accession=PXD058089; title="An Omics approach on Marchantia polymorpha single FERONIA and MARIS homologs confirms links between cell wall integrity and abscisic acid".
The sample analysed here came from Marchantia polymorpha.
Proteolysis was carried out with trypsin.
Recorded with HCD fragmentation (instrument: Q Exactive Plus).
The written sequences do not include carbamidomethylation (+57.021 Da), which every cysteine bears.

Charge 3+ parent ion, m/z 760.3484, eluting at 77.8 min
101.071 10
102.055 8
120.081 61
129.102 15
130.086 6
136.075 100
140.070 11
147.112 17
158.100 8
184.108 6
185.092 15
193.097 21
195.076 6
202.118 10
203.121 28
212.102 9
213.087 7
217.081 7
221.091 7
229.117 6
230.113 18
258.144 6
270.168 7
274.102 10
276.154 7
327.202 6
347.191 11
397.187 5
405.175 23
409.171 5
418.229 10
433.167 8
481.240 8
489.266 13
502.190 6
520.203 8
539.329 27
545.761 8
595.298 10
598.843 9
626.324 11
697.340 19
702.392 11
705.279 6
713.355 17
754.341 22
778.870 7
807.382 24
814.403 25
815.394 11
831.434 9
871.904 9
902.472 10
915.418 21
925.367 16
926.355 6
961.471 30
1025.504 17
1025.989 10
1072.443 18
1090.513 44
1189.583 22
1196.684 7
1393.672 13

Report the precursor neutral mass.
The neutral mass is 2278.023 Da, from (m/z − 1.00728) × 3.

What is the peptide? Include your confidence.
* QTGYSEGYGFVEFTSHAAAEK [99%]

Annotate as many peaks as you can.
* 101.071 = a1
* 102.055 = E immonium
* 120.081 = F immonium
* 129.102 = y1-H2O
* 130.086 = y1-NH3
* 136.075 = Y immonium
* 147.112 = y1
* 193.097 = internal GY-CO
* 202.118 = a2
* 212.102 = b2-H2O
* 213.087 = b2-NH3
* 217.081 = internal SE
* 221.091 = internal GY
* 229.117 = internal VE
* 230.113 = b2
* 258.144 = y2-H2O
* 274.102 = internal SEG
* 276.154 = y2
* 347.191 = y3
* 409.171 = internal TGYS
* 418.229 = y4
* 433.167 = b4-NH3
* 481.240 = y9++
* 489.266 = y5
* 520.203 = b5-NH3
* 545.761 = y10++
* 595.298 = y11++
* 626.324 = y6
* 697.340 = y13++
* 705.279 = b7-H2O
* 713.355 = y7
* 754.341 = prec-H2O+++
* 778.870 = y14++
* 807.382 = y15++
* 814.403 = y8
* 871.904 = y16++
* 915.418 = y17++
* 925.367 = b9-H2O
* 926.355 = b9-NH3
* 961.471 = y9
* 1072.443 = b10-H2O
* 1090.513 = y10
* 1189.583 = y11
* 1393.672 = y13
Probable co-eluting peptide: MVPTKPM[+15.9949]TVETFAEYPPLGR, charge 3, m/z 760.72; its peaks: y5 539.329, y6 702.392, y7 831.434, y8 902.472